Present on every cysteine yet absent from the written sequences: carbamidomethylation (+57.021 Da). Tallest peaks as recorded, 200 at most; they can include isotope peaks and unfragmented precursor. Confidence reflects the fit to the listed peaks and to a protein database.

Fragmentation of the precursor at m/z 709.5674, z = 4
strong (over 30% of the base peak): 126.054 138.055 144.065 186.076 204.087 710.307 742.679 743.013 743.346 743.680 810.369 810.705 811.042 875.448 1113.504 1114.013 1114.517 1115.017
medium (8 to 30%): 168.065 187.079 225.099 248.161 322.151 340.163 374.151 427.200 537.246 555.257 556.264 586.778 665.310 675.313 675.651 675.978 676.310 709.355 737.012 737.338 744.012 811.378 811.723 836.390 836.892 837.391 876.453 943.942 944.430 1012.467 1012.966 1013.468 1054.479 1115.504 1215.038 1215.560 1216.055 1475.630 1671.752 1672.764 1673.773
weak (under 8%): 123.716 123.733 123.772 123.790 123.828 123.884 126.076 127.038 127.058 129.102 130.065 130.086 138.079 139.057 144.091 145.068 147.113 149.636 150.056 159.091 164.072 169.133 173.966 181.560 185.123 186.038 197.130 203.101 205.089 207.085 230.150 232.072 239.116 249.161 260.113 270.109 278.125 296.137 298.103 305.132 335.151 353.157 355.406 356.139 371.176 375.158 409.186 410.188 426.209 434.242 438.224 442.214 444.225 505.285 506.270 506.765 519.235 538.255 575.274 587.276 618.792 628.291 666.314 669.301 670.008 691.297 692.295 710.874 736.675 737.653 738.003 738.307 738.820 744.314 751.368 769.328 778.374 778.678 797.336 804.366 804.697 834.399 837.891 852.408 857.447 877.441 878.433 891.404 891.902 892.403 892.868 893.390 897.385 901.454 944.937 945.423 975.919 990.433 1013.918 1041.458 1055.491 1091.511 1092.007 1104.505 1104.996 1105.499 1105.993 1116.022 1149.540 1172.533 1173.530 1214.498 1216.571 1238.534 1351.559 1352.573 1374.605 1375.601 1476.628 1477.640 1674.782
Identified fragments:
y1+	147.113
y2+	248.161
y3+	434.242
y4+	505.285
y5+	665.310
y7+	875.448
y7++	438.224
y9+	1172.533
y9++	586.778
y11+	1374.605
y12+	1475.630
y14+	1671.752
y14++	836.390
y16++	943.942
y17++	1012.467
y17+++	675.313
b3+	340.163
b4+	427.200
b5+	555.257
b5++	278.125
b7+	751.368
b8+	852.408
b10+	1054.479
b11+	1214.498
b12+	1351.559
y1-H2O+	129.102
y1-NH3+	130.086
y2-H2O+	230.150
y7-H2O+	857.447
y15-H2O++	891.404
y15-NH3++	891.902
b3-H2O+	322.151
b4-H2O+	409.186
b5-H2O+	537.246
b8-H2O+	834.399
HexNAc fragment oxonium	138.055
HexNAc fragment oxonium	144.065
HexNAc-2H2O oxonium	168.065
HexNAc-H2O oxonium	186.076
HexNAc oxonium	204.087
Y0+++	742.679
Y1+++	810.369
Y0++	1113.504
Y1++	1215.038
int PV-CO	169.133
int PV	197.130
int HS	225.099
int TH	239.116
int HSQ	353.157
int PLC	371.176
int PLCA	442.214
int PLCAW	628.291
imm(W)	159.091
HexNAc fragment oxonium isotope	139.057
HexNAc fragment oxonium isotope	145.068
HexNAc-H2O oxonium isotope	187.079
HexNAc oxonium isotope	205.089
y2+ isotope	249.161
b4-H2O+ isotope	410.188
b5+ isotope	556.264
y9++ isotope	587.276
y5+ isotope	666.314
y17+++ isotope	675.651
Y0+++ isotope	743.013
Y0+++ 2nd isotope	743.346
Y0+++ 3rd isotope	743.680
Y1+++ isotope	810.705
Y1+++ 2nd isotope	811.042
Y1+++ 3rd isotope	811.378
y14++ isotope	836.892
y14++ 2nd isotope	837.391
y14++ 3rd isotope	837.891
y7+ isotope	876.453
y15-NH3++ isotope	892.403
y17++ isotope	1012.966
y17++ 2nd isotope	1013.468
b10+ isotope	1055.491
Y0++ isotope	1114.013
Y0++ 2nd isotope	1114.517
Y0++ 3rd isotope	1115.017
y9+ isotope	1173.530
b12+ isotope	1352.573
y11+ isotope	1375.601
y12+ isotope	1476.628
y12+ 2nd isotope	1477.640
y14+ isotope	1672.764
y14+ 2nd isotope	1673.773
y14+ 3rd isotope	1674.782
Assignment: TTHSQPVTSDCHPLCAWTK and O-linked sugar of composition HexNAc3 (+609.238 Da), position not fixed by the fragments (90%)

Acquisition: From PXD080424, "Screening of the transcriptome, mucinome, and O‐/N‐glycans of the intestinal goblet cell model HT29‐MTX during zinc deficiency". The sample was taken from Homo sapiens. The proteins underwent trypsin digestion. Spectra were acquired by HCD fragmentation; the instrument was Orbitrap Eclipse.